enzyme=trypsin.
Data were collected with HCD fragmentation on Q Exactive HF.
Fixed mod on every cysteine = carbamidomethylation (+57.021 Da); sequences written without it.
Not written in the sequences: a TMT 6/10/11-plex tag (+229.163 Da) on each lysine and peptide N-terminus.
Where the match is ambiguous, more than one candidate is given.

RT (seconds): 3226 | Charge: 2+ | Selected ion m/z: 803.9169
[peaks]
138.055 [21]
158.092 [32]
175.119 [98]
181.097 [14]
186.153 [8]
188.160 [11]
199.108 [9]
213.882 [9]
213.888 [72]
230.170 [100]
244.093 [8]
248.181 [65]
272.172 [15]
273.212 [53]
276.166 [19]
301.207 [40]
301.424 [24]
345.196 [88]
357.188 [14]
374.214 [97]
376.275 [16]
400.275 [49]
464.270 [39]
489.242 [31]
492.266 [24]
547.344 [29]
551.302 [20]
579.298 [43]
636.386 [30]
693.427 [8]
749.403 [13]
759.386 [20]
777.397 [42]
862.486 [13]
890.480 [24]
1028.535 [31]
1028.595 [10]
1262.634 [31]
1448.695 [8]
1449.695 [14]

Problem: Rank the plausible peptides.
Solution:
1. DFSPTIVEDQAR [high]

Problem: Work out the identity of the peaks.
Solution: 158.09 y1-NH3; 175.12 y1; 181.10 internal-PT-H2O; 199.11 internal-PT; 230.17 cleaved tag; 244.09 internal-DQ; 345.20 b1; 357.19 y3-NH3; 374.21 y3; 464.27 a2; 489.24 y4; 492.27 b2; 551.30 a3; 579.30 b3; 749.40 a5; 759.39 b5-H2O; 777.40 b5; 862.49 a6; 890.48 b6; 1028.54 y9; 1262.63 y11

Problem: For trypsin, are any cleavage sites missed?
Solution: Missed cleavages: none.

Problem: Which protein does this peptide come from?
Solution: Terminal uridylyltransferase 7 (Tut7, Q5BLK4), residues 1007 to 1018.

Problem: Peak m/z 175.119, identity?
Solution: The ion at m/z 175.119 is y1, corresponding to the last residue (R), charge 1+.

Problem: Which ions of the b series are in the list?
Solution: b1, b2, b3, b5 and b6.